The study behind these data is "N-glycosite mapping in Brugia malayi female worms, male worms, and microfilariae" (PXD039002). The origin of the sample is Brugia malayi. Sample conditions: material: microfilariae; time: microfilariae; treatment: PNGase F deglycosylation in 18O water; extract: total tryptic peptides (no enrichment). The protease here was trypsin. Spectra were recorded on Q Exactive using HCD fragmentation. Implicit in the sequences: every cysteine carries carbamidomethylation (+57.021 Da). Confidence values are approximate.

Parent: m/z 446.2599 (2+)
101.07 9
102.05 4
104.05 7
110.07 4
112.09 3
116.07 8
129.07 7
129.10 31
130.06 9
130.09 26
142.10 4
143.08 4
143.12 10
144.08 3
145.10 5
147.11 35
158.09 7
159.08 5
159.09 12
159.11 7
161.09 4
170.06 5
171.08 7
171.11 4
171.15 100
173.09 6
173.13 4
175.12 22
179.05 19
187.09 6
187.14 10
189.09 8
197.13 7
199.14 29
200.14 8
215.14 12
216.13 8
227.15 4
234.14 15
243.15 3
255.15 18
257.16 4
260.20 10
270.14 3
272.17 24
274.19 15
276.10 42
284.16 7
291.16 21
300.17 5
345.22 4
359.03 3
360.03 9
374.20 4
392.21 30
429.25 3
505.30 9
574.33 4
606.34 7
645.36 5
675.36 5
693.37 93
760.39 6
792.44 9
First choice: VVSTITGSK
Confidence in the match: 99%
PTMs: none
Chemical formula: C38H70N10O14
Precursor mass error: -2.3 ppm
Bonds covered: 8 of 8
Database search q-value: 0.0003
From protein: Prohibitin (bma-phb-1, A0A0J9YC91)
Organism: Brugia malayi
Residues the ladder does not order: none
Peaks accounted for:
101.07 9 ?
102.05 4 ?
104.05 7 ?
110.07 4 ?
112.09 3 ?
116.07 8 ?
129.07 7 ?
129.10 31 y(1)-H2O
130.06 9 ?
130.09 26 y(1)-NH3
142.10 4 ?
143.08 4 ?
143.12 10 ?
144.08 3 ?
145.10 5 ?
147.11 35 y(1)
158.09 7 ?
159.08 5 internal TG
159.09 12 ?
159.11 7 ?
161.09 4 internal ST-CO
170.06 5 ?
171.08 7 internal ST-H2O
171.11 4 ?
171.15 100 a(2)
173.09 6 ?
173.13 4 ?
175.12 22 ?
179.05 19 ?
187.09 6 ?
187.14 10 internal TI-CO
189.09 8 internal ST
197.13 7 internal TI-H2O
199.14 29 b(2)
200.14 8 ?
215.14 12 internal TI
216.13 8 y(2)-H2O
227.15 4 ?
234.14 15 y(2)
243.15 3 ?
255.15 18 ?
257.16 4 ?
260.20 10 ?
270.14 3 ?
272.17 24 ?
274.19 15 ?
276.10 42 ?
284.16 7 ?
291.16 21 y(3)
300.17 5 ?
345.22 4 ?
359.03 3 ?
360.03 9 ?
374.20 4 y(4)-H2O
392.21 30 y(4)
429.25 3 ?
505.30 9 y(5)
574.33 4 ?
606.34 7 y(6)
645.36 5 ?
675.36 5 y(7)-H2O
693.37 93 y(7)
760.39 6 ?
792.44 9 y(8)